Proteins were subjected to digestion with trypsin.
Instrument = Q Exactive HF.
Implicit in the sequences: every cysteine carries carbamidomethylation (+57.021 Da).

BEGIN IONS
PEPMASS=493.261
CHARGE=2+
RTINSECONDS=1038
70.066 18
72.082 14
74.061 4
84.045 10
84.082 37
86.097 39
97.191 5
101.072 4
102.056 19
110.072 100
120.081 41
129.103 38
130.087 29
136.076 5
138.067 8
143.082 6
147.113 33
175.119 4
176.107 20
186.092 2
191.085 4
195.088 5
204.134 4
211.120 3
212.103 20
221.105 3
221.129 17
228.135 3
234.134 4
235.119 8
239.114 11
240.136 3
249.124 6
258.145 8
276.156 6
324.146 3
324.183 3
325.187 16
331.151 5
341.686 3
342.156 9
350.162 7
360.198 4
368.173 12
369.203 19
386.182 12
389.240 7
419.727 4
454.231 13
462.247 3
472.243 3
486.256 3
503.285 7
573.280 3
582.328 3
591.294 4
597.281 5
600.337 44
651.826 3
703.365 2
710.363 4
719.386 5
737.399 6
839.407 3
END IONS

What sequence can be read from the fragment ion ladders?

The precursor at m/z 493.261 with charge 2+ has a neutral mass of 984.507 Da.

Reading the y ions from the C-terminus, with water plus a proton (19.018) as the start:
y1 147.113: +128.095 = K
y2 276.156: +129.043 = E
y3 389.240: +113.084 = L/I
y4 503.285: +114.045 = N
y5 600.337: +97.052 = P
y6 737.399: +137.062 = H
How far from the last y ion to MH+? 248.12 = a gap that fits F + T (order open)

b series | from N-terminus | start H+ (1.007):
b2 249.124: +248.117 = a gap that fits F + T (order open)
b3 386.182: +137.058 = H
b5 597.281: +211.099 = a gap that fits N + P (order open)
b6 710.363: +113.082 = L/I
b7 839.407: +129.044 = E
The last b ion falls 128.10 short of MH+ minus water, which corresponds to K

From these steps alone: [248.117]HPNLEK. Leu and Ile weigh the same, so both are written L.

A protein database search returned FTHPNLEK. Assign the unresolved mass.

- FT: calculated 248.116, observed 248.117
Calculated mass 984.503 Da; observed 984.507 Da.

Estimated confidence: 99%
Interpreted peaks: 70.066 immonium P; 74.061 immonium T; 84.045 immonium E-H2O; 84.082 immonium K-NH3; 86.097 immonium L/I; 102.056 immonium E; 110.072 immonium H; 120.081 immonium F; 129.103 y1-H2O; 130.087 y1-NH3; 147.113 y1; 211.120 internal-TH-CO; 212.103 internal-PN; 221.105 internal-TH-H2O; 221.129 a2; 228.135 internal-NL; 235.119 internal-HP; 239.114 internal-TH; 249.124 b2; 258.145 y2-H2O; 276.156 y2; 325.187 internal-PNL; 360.198 y6-H2O++; 368.173 b3-H2O; 369.203 y6++; 386.182 b3; 389.240 y3; 419.727 y7++; 454.231 internal-PNLE; 462.247 internal-HPNL; 486.256 y4-NH3; 503.285 y4; 582.328 y5-H2O; 597.281 b5; 600.337 y5; 710.363 b6; 719.386 y6-H2O; 737.399 y6; 839.407 b7